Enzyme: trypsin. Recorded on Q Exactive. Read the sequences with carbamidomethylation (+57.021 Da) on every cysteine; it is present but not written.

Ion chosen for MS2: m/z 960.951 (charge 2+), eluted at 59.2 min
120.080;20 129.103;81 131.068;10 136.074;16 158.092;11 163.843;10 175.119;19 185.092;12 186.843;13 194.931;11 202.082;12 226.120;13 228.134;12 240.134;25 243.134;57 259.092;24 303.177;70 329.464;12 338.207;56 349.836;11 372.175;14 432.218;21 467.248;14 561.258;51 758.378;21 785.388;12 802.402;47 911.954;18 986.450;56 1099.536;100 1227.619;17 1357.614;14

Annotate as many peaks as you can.
175.119 [y(1)+ +R]; 303.177 [y(2)+ +Q]; 432.218 [y(3)+ +E]; 561.258 [y(4)+ +E]; 802.402 [y(6)+ +QL]; 338.207 [b(3)+ +[-17.0265]-QLL]; 467.248 [b(4)+ +E]; 158.092 [y(1)-NH3+]; 785.388 [y(6)-NH3+]; 1099.536 [y(9)-H3PO4+]; 1227.619 [y(10)-H3PO4+]; 986.450 [b(8)-H2O+]; 911.954 [prec-H3PO4++]; 243.134 [int LE]; 259.092 [int EE]; 372.175 [int LEE]

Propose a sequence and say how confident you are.
* [-17.0265]-QLLEEKLS[+79.9663]DQLEEQR, 0.99

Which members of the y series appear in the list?
y1, y2, y3, y4 and y6.